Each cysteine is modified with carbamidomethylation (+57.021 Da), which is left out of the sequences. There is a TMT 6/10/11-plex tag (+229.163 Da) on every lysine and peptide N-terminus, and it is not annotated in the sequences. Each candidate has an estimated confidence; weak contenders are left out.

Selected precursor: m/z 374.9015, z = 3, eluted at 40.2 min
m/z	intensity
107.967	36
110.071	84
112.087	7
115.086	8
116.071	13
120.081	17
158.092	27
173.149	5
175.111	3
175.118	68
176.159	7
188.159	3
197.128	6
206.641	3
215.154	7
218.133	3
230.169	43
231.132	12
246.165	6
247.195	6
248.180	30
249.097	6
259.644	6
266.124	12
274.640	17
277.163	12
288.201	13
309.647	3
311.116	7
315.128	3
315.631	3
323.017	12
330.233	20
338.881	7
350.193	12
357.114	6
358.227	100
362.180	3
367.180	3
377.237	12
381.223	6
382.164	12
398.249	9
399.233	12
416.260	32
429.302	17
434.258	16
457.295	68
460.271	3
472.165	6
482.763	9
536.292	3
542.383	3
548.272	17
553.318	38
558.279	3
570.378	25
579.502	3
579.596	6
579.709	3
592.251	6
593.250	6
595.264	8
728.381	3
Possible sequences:
1. QVLHQLR (50%)
2. QVIHQLR (50%)
Mass alone cannot separate the I and L versions.
Observed mass: 1121.683 Da
Peaks accounted for (best match):
mz,ion
110.07,Imm-H
112.09,Imm-R-NH3
158.09,y1-NH3
175.12,y1
230.17,tag ion
266.12,internal HQ
277.16,y4^2
288.20,y2
330.23,a1
358.23,b1
398.25,y3-H2O
399.23,y3-NH3
416.26,y3
429.30,a2
457.30,b2
536.29,y4-NH3
542.38,a3
553.32,y4
570.38,b3

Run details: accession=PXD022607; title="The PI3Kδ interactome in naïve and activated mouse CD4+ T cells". The specimen is from Mus musculus. Streptavidin pull-down of p110δ-AviTag or control from lysates; in-gel trypsin digestion; TMT10plex labelling; high-pH reversed-phase fractionation; nLC-MS/MS on Q Exactive Plus with HCD. Experimental condition: material: CD4+ T cell blasts; extract: streptavidin affinity purification; mixed: p110δ-AviTag vs control pull-down, unstimulated vs TCR-stimulated. Digestion protease: trypsin. Instrument: Q Exactive Plus; fragmentation: HCD.